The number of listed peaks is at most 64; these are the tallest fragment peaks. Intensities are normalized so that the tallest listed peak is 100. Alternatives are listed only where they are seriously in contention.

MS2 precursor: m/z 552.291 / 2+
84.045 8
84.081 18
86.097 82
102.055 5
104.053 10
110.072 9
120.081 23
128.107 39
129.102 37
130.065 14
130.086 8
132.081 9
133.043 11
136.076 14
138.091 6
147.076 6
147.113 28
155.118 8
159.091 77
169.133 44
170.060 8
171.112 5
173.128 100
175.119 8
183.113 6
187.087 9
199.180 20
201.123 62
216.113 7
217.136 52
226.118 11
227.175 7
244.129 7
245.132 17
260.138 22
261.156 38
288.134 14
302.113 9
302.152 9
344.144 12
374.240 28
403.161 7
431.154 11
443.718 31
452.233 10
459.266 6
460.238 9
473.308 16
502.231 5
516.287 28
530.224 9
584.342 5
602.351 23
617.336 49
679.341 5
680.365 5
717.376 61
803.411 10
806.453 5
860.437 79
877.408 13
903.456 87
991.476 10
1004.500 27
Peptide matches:
  VTWDEVLNK (prob. 0.99)
Modifications: none; Elemental formula: C50H78N12O16; Explained intensity: 60%; Bonds covered: 8 of 8
Fragment annotation:
- y1+, 147.113
- y2+, 261.156
- y3+, 374.240
- y4+, 473.308
- y5+, 602.351
- y6+, 717.376
- y7+, 903.456
- y7++, 452.233
- y8+, 1004.500
- b2+, 201.123
- b4+, 502.231
- y1-H2O+, 129.102
- y1-NH3+, 130.086
- y2-NH3+, 244.129
- y5-H2O+, 584.342
- y7-NH3++, 443.718
- b2-H2O+, 183.113
- a2+, 173.128
- TW-CO internal, 260.138
- TW internal, 288.134
- WD internal, 302.113
- DEV internal, 344.144
- TWD internal, 403.161
- WDE internal, 431.154
- WDEV internal, 530.224
- immonium E-H2O, 84.045
- immonium K-NH3, 84.081
- immonium L/I, 86.097
- immonium E, 102.055
- immonium W, 159.091

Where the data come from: Sample source (organism): Nezara viridula. Experimental condition: material: salivary glands; sex and stage: mature female; extract: soluble protein extract, trypsin digest. The proteins were cleaved with trypsin. Data acquired on Q Exactive Plus.